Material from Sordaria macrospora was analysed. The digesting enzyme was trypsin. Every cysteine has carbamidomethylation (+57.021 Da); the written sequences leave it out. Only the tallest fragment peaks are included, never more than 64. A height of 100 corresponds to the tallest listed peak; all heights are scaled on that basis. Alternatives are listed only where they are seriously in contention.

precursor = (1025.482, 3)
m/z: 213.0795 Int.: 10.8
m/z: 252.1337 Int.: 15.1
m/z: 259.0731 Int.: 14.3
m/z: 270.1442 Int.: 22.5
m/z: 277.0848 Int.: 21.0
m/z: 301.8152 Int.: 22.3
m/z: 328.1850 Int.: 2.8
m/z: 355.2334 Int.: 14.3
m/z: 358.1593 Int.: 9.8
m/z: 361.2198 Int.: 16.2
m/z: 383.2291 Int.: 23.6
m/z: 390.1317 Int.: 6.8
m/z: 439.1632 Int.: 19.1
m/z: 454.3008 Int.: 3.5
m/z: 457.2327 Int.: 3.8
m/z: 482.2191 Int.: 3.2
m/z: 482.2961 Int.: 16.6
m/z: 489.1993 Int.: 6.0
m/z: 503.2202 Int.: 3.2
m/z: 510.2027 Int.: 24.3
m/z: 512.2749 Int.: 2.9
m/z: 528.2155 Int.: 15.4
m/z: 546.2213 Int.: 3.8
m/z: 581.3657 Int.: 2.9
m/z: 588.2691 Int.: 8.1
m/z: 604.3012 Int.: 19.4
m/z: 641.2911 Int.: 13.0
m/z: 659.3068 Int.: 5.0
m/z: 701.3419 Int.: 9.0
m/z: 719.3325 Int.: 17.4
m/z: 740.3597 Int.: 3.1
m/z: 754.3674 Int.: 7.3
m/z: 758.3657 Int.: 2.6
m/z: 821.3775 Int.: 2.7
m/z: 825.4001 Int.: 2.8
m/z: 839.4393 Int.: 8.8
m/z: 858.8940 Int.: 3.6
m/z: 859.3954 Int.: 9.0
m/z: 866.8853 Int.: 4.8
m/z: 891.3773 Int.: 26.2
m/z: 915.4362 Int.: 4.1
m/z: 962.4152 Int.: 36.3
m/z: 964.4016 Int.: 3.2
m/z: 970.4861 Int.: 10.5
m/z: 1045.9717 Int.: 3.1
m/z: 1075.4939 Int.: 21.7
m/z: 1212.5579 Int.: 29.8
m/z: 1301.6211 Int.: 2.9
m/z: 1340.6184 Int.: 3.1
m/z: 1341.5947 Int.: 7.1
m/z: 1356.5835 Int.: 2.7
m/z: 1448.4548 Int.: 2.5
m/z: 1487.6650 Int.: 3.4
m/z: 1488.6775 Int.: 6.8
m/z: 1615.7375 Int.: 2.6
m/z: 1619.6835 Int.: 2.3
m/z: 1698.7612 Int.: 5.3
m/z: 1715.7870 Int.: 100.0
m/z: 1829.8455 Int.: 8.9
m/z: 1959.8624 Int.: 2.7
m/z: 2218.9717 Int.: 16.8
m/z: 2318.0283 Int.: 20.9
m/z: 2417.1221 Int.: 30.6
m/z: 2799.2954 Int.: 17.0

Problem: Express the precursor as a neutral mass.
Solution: With 1.00728 as the proton mass, (m/z − 1.00728) × 3 = 3073.424 Da.

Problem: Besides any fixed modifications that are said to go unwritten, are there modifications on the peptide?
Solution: Yes. On the peptide: oxidation on M2.

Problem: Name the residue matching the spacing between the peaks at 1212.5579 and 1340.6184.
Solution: With a residue mass of 128.0586, glutamine (Q) matches the gap of 128.0605.

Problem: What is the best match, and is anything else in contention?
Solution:
#1 EM[Oxidation]PTAIVVEEMIPMFQHLAGDDQDSVR - 99%

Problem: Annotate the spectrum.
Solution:
y3	361.2198
y5	604.3012
y6	719.3325
y8	891.3773
y9	962.4152
y10	1075.4939
y11	1212.5579
y12	1340.6184
y13	1487.6650
y15	1715.7870
b2	277.0848
b5	546.2213
b6	659.3068
b7	758.3657
y15-NH3	1698.7612
b2-H2O	259.0731
b5-H2O	528.2155
b6-H2O	641.2911
b7-H2O	740.3597
b8-H2O	839.4393
int. PTA-H2O	252.1337
int. PTA	270.1442
int. VVE	328.1850
int. VEE	358.1593
int. PTAI	383.2291
int. EEM	390.1317
int. PTAIV	482.2961
int. VEEM	489.1993
int. PTAIVV	581.3657
int. PMFQHL	754.3674